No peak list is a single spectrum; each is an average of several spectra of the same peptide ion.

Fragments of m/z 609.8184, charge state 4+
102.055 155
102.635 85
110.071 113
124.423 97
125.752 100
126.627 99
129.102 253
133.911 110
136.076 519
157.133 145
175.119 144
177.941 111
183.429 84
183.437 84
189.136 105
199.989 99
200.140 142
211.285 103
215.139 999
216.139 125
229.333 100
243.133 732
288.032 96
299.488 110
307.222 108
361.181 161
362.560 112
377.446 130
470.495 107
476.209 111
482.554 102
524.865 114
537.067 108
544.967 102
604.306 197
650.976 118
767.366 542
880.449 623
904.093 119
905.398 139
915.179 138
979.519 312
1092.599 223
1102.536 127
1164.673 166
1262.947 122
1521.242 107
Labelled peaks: {"175.119": "y1 +R", "361.181": "y3 +GE", "476.209": "y4 +D", "604.306": "y5 +K", "767.366": "y6 +Y", "880.449": "y7 +L", "979.519": "y8 +V", "1092.599": "y9 +L", "243.133": "b2 +LE", "215.139": "a2", "102.055": "Imm-E", "136.076": "Imm-Y", "216.139": "a2 isotope"}
Hits:
#1 LEYDPNRSANIALVLYKDGER: probable
PTMs: none
Calculated mass: 2435.2445 Da
Intensity explained: 55%
Backbone bonds with an ion: 9 of 20
Protein match: Large ribosomal subunit protein uL2 (rplB, P60422)
Position in protein: 81-101

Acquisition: Source species: Escherichia coli. The peptide ions were fragmented by HCD.